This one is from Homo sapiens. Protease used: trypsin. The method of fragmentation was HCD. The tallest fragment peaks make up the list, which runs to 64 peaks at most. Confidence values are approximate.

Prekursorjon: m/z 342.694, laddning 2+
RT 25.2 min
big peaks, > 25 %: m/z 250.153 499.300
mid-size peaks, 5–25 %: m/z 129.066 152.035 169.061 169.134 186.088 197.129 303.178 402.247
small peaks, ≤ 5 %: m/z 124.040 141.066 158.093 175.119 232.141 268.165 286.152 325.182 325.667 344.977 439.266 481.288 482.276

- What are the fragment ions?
  175.12 y1 +R
232.14 y2 +G
303.18 y3 +A
402.25 y4 +V
499.30 y5 +P
250.15 y5(2+)
186.09 b2 +GQ
286.15 y3-NH3
482.28 y5-NH3
169.06 b2-NH3
158.09 a2
129.07 int(AG)
169.13 int(PV-CO)
197.13 int(PV)
268.17 int(PVA)

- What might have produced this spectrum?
  GQPVAGR
Estimated probability: 99%

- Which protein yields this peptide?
  mRNA-capping enzyme (RNGTT, O60942), residues 17 to 23.